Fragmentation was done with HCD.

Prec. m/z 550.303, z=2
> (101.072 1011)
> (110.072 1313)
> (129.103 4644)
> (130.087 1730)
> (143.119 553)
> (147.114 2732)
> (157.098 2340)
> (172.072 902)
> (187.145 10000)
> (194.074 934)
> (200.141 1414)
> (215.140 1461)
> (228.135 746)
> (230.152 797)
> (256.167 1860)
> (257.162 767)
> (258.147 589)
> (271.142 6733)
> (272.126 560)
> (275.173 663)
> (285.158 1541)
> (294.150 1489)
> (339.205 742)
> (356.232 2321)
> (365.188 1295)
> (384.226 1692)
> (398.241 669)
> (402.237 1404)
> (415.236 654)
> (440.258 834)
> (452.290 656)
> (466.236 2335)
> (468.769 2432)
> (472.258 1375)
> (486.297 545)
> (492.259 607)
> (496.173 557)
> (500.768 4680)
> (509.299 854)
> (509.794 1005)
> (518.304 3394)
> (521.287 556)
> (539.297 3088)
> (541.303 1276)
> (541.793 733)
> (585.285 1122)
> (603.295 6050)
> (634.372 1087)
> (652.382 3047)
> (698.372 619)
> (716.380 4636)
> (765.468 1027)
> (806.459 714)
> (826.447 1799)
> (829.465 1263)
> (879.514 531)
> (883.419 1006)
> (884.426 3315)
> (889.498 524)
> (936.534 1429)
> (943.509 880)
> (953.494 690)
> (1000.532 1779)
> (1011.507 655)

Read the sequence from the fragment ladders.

Precursor: m/z 550.303; charge: 2+; neutral mass: 1098.591 Da.

Beginning at water plus a proton (19.018), read the y ions from the C-terminus:
y1 147.114: +128.096 = K
y2 294.150: +147.036 = M(+15.99)
y3 365.188: +71.038 = A
y4 466.236: +101.048 = T
y5 603.295: +137.059 = H
y6 716.380: +113.085 = L/I
y7 829.465: +113.085 = L/I
y8 943.509: +114.044 = N
y9 1000.532: +57.023 = G
MH+ - last y ion: 99.07 = V

The b-ion series, read from the N-terminus, with a start of 1.007 (one proton):
b(n) 157.098: +156.091 = possibly R, or G + V (order not shown)
b(n) 271.142: +114.044 = N
b(n) 384.226: +113.084 = L/I
b(n) 634.372: +250.146 = possibly H + L/I (order not shown)
b(n) 806.459: +172.087 = possibly A + T (order not shown)
b(n) 953.494: +147.035 = M(+15.99)
MH+ less water exceeds the last b ion by 128.09, corresponding to K

The spectrum matches VGNLLHTAM[Oxidation]K, whose calculated mass is 1098.586 Da. Note that the steps do not separate L from I.

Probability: 99%
Ion assignments: 147.114: y1 +K, 294.150: y2 +M[Oxidation], 365.188: y3 +A, 466.236: y4 +T, 603.295: y5 +H, 716.380: y6 +L, 829.465: y7 +L, 415.236: y7 2+, 943.509: y8 +N, 472.258: y8 2+, 1000.532: y9 +G, 500.768: y9 2+, 157.098: b2 +VG, 271.142: b3 +N, 384.226: b4 +L, 634.372: b6 +LH, 806.459: b8 +TA, 953.494: b9 +M[Oxidation], 130.087: y1-NH3, 230.152: y2-CH4SO, 402.237: y4-CH4SO, 539.297: y5-CH4SO, 585.285: y5-H2O, 652.382: y6-CH4SO, 698.372: y6-H2O, 765.468: y7-CH4SO, 879.514: y8-CH4SO, 440.258: y8-CH4SO 2+, 936.534: y9-CH4SO, 468.769: y9-CH4SO 2+, 492.259: y9-NH3 2+, 889.498: b9-CH4SO, 129.103: a2, 356.232: a4, 518.304: precursor-CH4SO 2+, 541.303: precursor-H2O 2+, 541.793: precursor-NH3 2+, 172.072: internal GN, 200.141: internal NL-CO, 228.135: internal NL, 285.158: internal GNL, 398.241: internal GNLL, 110.072: Imm-H